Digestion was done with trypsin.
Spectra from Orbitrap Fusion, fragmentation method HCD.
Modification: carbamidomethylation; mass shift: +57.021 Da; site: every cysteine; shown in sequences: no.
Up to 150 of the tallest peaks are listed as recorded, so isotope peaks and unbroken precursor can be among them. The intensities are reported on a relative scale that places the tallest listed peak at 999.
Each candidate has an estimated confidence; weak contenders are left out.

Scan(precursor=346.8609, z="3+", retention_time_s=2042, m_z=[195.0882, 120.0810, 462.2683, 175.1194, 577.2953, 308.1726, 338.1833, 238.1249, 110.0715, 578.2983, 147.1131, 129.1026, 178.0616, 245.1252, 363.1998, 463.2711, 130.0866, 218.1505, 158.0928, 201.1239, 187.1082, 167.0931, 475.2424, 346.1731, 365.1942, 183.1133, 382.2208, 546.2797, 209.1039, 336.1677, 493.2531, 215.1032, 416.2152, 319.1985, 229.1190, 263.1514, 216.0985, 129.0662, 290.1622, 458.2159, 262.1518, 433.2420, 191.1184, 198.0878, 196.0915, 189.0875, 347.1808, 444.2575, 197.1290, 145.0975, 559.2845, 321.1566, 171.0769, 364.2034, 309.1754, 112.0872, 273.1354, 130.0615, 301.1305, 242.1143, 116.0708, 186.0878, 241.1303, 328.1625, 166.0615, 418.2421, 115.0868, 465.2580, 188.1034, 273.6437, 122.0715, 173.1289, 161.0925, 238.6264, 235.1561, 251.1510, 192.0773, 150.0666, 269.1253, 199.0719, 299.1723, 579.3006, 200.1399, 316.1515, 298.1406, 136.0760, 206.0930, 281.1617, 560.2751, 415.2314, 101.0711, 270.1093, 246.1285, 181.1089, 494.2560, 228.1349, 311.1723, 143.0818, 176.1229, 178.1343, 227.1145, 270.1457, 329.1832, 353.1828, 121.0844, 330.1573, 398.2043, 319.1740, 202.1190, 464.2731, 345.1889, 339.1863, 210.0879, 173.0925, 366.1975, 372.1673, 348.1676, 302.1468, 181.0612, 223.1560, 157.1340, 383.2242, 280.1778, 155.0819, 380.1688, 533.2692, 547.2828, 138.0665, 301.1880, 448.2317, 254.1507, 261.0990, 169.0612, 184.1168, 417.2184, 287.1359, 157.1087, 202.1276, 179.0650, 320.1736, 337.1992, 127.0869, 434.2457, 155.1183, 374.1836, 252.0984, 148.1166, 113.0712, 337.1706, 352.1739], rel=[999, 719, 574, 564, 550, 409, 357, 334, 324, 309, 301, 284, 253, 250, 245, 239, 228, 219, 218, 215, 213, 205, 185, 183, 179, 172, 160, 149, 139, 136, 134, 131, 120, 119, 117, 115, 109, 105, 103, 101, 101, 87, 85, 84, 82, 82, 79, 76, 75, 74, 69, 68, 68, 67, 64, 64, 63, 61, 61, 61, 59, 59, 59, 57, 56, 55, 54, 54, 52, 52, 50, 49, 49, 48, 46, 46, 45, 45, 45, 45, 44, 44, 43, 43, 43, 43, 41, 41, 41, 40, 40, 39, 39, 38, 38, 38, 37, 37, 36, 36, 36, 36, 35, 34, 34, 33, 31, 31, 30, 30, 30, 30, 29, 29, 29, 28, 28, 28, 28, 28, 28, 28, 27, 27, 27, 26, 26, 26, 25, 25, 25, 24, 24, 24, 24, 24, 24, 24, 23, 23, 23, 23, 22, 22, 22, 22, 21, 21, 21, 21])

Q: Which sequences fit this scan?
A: GHLGQINTAK
Match probability: 99%

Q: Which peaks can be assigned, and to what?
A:
195.0882 b2
308.1726 b3
238.1249 b5-H2O++
110.0715 Imm-H
147.1131 y1
129.1026 y1-H2O
130.0866 y1-NH3
218.1505 y2
201.1239 y2-NH3
167.0931 a2
475.2424 b5-H2O
365.1942 b4
493.2531 b5
416.2152 y4-NH3
319.1985 y3
290.1622 b3-H2O
433.2420 y4
196.0915 b2 iso1
309.1754 b3 iso1
465.2580 a5
238.6264 b5-H2O++ iso1
269.1253 internal-NTA-H2O
299.1723 internal-LGQ
200.1399 y2-H2O
415.2314 y4-H2O
101.0711 Imm-Q
494.2560 b5 iso1
329.1832 y6-NH3++
366.1975 b4 iso1
280.1778 a3
301.1880 y3-H2O
417.2184 y4-NH3 iso1
287.1359 internal-NTA
202.1276 y2-NH3 iso1
337.1992 a4
434.2457 y4 iso1
148.1166 y1 iso1